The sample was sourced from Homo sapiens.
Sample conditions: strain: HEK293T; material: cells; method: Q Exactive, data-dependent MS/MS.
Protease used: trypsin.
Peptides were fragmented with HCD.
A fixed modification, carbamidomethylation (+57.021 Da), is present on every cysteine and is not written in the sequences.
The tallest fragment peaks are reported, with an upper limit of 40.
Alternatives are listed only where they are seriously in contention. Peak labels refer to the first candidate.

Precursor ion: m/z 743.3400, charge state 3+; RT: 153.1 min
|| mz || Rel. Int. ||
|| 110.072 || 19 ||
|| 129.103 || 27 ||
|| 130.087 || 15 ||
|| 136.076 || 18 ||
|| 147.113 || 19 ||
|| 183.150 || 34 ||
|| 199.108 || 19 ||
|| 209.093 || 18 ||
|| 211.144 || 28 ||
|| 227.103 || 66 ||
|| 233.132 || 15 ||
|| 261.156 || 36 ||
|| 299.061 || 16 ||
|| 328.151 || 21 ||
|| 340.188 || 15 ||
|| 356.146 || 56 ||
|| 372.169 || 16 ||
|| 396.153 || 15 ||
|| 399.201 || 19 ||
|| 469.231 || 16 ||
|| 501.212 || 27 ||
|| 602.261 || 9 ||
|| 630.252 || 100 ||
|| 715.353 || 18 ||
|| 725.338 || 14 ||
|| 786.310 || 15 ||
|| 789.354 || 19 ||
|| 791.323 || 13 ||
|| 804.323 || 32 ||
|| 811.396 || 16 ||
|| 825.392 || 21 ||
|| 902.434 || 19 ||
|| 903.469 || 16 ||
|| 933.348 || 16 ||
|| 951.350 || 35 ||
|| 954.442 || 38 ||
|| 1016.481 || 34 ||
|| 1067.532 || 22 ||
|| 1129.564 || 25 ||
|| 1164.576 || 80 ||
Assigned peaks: 147.113 [y1+ +K], 261.156 [y2+ +N], 825.392 [y6+], 954.442 [y7+ +E], 1067.532 [y8+ +L], 1164.576 [y9+ +P], 804.323 [b8+], 951.350 [b9+ +M[Oxidation]], 130.087 [y1-NH3+], 786.310 [b8-H2O+], 933.348 [b9-H2O+], 129.103 [a2+], 340.188 [PLE internal], 136.076 [immonium Y]
Candidates: {"VGECEASAM[Oxidation]LPLECQYLNK": "probable"}
Modifications: oxidation on M9
Elemental formula: C93H150N24O33S3
Mass error: +1.0 ppm
Protein match: Negative elongation factor A (NELFA, Q9H3P2)
Residues: 128-146
Taxon: Homo sapiens
Measured neutral mass: 2226.998 Da
Residues the ladder does not order: V1-A8, C14-L17